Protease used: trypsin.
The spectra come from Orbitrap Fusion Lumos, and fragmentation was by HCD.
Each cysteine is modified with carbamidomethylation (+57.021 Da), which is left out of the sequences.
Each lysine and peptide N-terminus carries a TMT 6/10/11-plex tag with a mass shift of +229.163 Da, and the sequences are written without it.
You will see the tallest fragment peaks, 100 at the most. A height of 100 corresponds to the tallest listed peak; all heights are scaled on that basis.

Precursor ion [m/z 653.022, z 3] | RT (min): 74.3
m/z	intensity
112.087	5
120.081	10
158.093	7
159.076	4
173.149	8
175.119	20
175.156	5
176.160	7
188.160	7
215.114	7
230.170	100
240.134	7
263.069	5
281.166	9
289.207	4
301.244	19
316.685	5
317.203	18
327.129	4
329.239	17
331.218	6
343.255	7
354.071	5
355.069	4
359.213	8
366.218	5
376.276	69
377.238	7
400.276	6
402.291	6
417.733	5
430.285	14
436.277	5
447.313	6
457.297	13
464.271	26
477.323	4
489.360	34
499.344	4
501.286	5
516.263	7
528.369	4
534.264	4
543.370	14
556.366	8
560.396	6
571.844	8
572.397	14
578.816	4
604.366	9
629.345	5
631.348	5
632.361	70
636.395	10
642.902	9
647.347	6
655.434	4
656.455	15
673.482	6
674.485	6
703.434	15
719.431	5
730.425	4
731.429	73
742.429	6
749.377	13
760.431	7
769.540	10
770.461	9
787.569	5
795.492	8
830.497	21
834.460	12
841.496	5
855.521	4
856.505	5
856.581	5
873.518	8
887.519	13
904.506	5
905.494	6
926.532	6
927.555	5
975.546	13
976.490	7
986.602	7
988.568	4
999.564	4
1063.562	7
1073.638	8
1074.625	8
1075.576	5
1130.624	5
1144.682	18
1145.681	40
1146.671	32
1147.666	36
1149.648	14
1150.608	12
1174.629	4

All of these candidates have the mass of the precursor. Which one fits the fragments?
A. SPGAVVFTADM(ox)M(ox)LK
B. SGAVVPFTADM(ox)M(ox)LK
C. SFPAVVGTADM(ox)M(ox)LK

The answer is C.

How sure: 99%
Assigned peaks:
ion	m/z
y1	376.276
y2	489.360
y3	636.395
b1	317.203
b2	464.271
b4	632.361
b5	731.429
b6	830.497
b7	887.519
b8	988.568
b10	1174.629
y3-CH4SO	572.397
y4-CH4SO	719.431
y5-CH4SO	834.460
y6-CH4SO	905.494
y8-CH4SO	1063.562
a1	289.207
a2	436.277
a4	604.366
a5	703.434
prec-NH3^3	647.347
imm F	120.081
whole tag	230.170